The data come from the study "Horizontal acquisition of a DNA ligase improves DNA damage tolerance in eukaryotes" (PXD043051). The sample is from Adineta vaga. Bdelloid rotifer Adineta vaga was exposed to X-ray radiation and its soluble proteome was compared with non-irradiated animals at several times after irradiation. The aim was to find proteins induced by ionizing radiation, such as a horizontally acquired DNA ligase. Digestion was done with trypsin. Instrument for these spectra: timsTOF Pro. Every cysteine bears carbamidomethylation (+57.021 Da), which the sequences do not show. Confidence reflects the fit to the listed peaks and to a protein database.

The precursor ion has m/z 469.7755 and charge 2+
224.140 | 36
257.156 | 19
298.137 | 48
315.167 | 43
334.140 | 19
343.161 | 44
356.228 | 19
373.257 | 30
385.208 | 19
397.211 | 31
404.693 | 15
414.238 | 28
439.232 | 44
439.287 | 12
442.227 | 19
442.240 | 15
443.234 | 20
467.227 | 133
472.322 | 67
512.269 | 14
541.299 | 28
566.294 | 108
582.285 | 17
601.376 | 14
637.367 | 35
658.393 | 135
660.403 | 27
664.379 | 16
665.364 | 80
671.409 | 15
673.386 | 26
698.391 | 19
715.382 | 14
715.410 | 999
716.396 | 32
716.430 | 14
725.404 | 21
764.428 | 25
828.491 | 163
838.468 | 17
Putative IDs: unassigned
Precursor neutral mass: 937.536 Da